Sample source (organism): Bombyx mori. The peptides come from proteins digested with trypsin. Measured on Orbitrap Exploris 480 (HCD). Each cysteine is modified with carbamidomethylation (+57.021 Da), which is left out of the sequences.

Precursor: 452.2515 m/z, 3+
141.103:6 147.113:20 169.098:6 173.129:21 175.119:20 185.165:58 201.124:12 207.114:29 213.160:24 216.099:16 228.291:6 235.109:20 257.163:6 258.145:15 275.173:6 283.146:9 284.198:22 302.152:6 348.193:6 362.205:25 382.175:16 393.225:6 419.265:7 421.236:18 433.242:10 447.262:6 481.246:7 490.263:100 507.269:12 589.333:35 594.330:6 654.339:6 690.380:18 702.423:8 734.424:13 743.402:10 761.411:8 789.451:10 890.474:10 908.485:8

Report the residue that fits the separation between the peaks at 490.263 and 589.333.
The step is 99.070; valine (V) has residue mass 99.068 and matches it.

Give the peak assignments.
y1 = 147.113, int TV-CO = 173.129, a2 = 185.165, int TV = 201.124, int AY-CO = 207.114, b2 = 213.160, int SQ = 216.099, int AY = 235.109, y2-H2O = 257.163, y2-NH3 = 258.145, y2 = 275.173, b3 = 284.198, int IAY = 348.193, y3 = 362.205, int AYF = 382.175, a4 = 419.265, y4 = 433.242, b4 = 447.262, y5 = 490.263, y6 = 589.333, b5 = 594.330, y7 = 690.380, y8-H2O = 743.402, y8 = 761.411, y9-H2O = 890.474, y9 = 908.485

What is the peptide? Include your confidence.
VIAYFATVGASQK
Est. probability: 99%

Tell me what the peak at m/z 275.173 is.
Ion y2 is the peak at m/z 275.173: the last 2 residues (QK), charge 1+.

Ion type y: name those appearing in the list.
y1, y2, y3, y4, y5, y6, y7, y8 and y9.

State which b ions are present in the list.
b2, b3, b4 and b5.